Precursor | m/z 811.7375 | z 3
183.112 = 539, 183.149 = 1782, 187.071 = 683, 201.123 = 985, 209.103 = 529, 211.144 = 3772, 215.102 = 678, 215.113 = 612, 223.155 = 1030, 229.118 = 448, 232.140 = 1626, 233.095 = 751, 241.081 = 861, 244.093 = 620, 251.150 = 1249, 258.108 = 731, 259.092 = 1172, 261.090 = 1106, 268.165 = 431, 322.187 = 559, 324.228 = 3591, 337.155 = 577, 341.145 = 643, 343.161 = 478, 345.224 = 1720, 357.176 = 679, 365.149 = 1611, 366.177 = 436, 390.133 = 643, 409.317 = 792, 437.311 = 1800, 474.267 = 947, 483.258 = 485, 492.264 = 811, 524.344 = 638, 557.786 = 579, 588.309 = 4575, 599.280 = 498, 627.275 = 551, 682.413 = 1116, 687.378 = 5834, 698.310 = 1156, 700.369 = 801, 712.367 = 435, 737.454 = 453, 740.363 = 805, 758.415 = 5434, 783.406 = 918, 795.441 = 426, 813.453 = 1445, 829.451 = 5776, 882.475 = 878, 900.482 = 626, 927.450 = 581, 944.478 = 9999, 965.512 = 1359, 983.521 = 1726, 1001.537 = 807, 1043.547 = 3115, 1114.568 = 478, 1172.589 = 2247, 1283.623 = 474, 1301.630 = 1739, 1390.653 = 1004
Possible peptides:
1) PLIISTGMSTMEEVDAAVNELGR [firm, 99%]
Chemical formula: C102H173N27O37S2
Explained intensity: 83%
Protein: Sialic acid synthase (CT0825, Q8KE65)
Residues: 140-162
Precursor neutral mass: 2432.191 Da
Peak assignments: 232.140 -> y2, 345.224 -> y3, 474.267 -> y4, 588.309 -> y5, 687.378 -> y6, 758.415 -> y7, 829.451 -> y8, 944.478 -> y9, 1043.547 -> y10, 1172.589 -> y11, 1301.630 -> y12, 211.144 -> b2, 324.228 -> b3, 437.311 -> b4, 524.344 -> b5, 682.413 -> b7, 813.453 -> b8, 900.482 -> b9, 1001.537 -> b10, 1390.653 -> b13, 215.113 -> y2-NH3, 927.450 -> y9-NH3, 1283.623 -> y12-H2O, 795.441 -> b8-H2O, 882.475 -> b9-H2O, 983.521 -> b10-H2O, 1114.568 -> b11-H2O, 183.149 -> a2, 409.317 -> a4, 183.112 -> internal IS-H2O, 187.071 -> internal DA, 201.123 -> internal IS, 215.102 -> internal VD, 229.118 -> internal EV, 233.095 -> internal TM, 241.081 -> internal EE-H2O, 244.093 -> internal NE, 258.108 -> internal DAA, 259.092 -> internal EE, 261.090 -> internal ME, 343.161 -> internal VNE, 357.176 -> internal NEL, 390.133 -> internal MEE

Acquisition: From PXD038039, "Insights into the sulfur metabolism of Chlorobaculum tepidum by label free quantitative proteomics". Organism of origin: Chlorobaculum tepidum TLS. Recorded for this sample: material: whole cell lysate; time: 20 hours post incubation. Cleavage enzyme: trypsin. The method of fragmentation was HCD.